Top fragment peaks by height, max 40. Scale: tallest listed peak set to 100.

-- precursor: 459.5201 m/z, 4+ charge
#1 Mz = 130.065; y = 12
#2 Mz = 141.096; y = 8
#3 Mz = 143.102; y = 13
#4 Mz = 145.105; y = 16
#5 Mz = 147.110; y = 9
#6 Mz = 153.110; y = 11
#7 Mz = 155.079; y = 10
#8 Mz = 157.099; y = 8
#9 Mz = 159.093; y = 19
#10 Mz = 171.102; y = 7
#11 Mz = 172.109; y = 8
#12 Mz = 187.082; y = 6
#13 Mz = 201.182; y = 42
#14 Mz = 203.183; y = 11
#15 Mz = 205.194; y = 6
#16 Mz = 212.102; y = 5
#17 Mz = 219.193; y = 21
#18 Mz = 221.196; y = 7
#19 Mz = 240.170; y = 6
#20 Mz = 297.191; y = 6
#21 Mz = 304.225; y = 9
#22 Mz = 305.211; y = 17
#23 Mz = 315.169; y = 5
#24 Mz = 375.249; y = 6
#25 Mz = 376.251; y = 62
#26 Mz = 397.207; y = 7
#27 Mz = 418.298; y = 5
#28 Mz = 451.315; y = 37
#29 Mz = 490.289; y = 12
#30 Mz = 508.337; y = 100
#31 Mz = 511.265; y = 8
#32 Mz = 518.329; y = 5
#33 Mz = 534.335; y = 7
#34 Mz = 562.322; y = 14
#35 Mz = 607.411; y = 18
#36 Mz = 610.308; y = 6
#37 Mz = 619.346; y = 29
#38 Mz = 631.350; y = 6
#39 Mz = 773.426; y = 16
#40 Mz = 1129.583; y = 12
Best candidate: [iTRAQ8plex]-AWGPGLEGGVVGK[iTRAQ8plex] 0.99
Molecular formula: C70[13C]14H135N21[15N]2O22
Calculated mass: 1834.0562 Da
Precursor mass error: -2.7 ppm
Share of listed intensity explained: 58%
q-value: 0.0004
Protein match: Filamin-A (FLNA, P21333)
Protein positions: 581-593
Species: Homo sapiens
Residues the ladder does not order: P4-G5, L6-G9
Peak annotations:
- internal GP, 155.079
- imm. W, 159.093
- internal GPG, 212.102
- intact tag, 305.211
- b1, 376.251
- internal PGLE, 397.207
- y1, 451.315
- y2, 508.337
- a2, 534.335
- b2, 562.322
- y3, 607.411
- b3, 619.346
- b5, 773.426
- b9, 1129.583

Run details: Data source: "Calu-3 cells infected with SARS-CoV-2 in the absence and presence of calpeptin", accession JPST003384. In terms of species, the sample is from Homo sapiens. Sample details: strain: Calu-3; material: cells. The proteins underwent trypsin digestion. Instrument | TripleTOF 5600.